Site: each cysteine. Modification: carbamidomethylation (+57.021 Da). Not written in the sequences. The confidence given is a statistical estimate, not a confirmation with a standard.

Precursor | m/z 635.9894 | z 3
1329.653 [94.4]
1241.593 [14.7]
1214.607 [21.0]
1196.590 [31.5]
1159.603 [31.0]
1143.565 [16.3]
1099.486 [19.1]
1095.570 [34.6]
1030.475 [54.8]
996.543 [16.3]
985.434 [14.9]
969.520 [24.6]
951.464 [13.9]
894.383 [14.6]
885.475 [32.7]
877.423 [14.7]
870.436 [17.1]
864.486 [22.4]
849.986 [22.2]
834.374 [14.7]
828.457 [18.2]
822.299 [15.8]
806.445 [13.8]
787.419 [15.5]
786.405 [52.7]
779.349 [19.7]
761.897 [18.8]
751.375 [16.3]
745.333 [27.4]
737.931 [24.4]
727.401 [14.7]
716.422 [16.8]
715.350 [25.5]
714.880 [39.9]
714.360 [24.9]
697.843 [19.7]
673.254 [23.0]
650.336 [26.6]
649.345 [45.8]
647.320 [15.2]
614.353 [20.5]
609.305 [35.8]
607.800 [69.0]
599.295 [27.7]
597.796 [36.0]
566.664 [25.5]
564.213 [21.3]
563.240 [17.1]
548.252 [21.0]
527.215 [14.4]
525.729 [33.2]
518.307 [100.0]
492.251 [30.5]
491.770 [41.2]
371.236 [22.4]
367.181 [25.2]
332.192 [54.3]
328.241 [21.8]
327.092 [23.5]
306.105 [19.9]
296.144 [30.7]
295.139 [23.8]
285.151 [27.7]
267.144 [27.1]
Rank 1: FFALVNALDEHMFPVR
Est. probability: 0.99
Other possibilities: n/a
Molecular formula: C90H132N22O22S | Mass error: -7.5 ppm | Matched intensity: 30% | Cleavages seen: 9 of 15 | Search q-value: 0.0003 | Protein: Dedicator of cytokinesis protein 7 (Dock7, Q8R1A4) | Order not fixed by the main ion series: A3-L4, V5-N6, D9-E10, P14-R16
Annotation:
267.144 → a2
295.139 → b2
371.236 → y3
518.307 → y4
599.295 → y10-NH3++
607.800 → y10++
649.345 → y5
714.360 → y12++
761.897 → y13-H2O++
786.405 → y6
1030.475 → y8
1143.565 → y9
1196.590 → y10-H2O
1214.607 → y10

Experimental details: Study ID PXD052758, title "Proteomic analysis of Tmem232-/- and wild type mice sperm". Sample: Mus musculus. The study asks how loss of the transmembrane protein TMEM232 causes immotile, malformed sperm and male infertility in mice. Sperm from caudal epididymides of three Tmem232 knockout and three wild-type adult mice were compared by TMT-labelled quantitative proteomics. Sample details: material: sperm from caudal epididymis; time: 8 weeks old; multiplexed genotypes: Tmem232 knockout and wild type. The enzyme used for digestion was trypsin. The instrument used was timsTOF Pro. Processing: isotope clusters collapsed and converted to charge 1; other peaks left as measured.